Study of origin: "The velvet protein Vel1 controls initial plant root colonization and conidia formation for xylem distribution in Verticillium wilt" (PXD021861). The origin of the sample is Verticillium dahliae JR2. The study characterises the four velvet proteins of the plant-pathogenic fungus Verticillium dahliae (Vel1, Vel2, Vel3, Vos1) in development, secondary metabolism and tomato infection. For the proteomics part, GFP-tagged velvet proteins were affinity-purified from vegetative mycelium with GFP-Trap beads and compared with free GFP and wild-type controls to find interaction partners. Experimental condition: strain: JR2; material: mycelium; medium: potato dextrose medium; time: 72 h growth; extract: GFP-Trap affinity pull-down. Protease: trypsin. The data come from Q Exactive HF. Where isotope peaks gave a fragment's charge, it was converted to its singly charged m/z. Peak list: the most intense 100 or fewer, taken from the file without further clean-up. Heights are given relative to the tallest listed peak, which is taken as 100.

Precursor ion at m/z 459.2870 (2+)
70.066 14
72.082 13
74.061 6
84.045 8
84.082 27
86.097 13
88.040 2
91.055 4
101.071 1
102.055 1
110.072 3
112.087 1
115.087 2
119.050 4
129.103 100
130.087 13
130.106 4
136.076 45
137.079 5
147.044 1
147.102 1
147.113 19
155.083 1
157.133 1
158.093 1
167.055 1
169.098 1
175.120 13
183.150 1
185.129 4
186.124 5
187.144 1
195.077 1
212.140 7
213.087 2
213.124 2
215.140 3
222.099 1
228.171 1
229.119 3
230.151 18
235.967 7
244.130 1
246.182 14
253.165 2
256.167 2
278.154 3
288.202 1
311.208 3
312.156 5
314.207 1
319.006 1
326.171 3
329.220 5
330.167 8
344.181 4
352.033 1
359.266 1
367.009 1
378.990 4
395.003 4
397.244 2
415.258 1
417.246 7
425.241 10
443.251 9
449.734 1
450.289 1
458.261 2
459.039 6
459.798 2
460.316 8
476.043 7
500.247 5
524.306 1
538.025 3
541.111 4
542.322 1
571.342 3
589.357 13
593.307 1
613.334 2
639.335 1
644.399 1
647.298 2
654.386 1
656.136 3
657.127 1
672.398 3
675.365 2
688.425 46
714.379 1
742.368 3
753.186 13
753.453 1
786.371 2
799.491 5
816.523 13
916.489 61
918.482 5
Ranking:
1. TKVETIVK (high, 99%)
PTMs: none; Elemental formula: C41H76N10O13; Error: +0.1 ppm; Explained intensity: 55%; Bonds covered: 6 of 7; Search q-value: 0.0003; Order not shown by the fragments: E4-T5
What each peak is:
72.082 → Imm-V
74.061 → a1
84.045 → Imm-E-H2O
84.082 → Imm-K-NH3
86.097 → Imm-L/I
102.055 → Imm-E
129.103 → y1-H2O
130.087 → y1-NH3
130.106 → y1-H2O+i
147.113 → y1
212.140 → b2-H2O
213.124 → b2-NH3
228.171 → y2-H2O
230.151 → b2
246.182 → y2
311.208 → b3-H2O
312.156 → internal VET-H2O
314.207 → internal TIV
326.171 → internal ETI-H2O
329.220 → b3
330.167 → internal VET
344.181 → internal ETI
359.266 → y3
443.251 → internal VETI
458.261 → internal KVET
571.342 → y5-H2O
589.357 → y5
644.399 → a6
654.386 → b6-H2O
672.398 → b6
688.425 → y6
753.453 → b7-H2O
799.491 → y7-NH3
816.523 → y7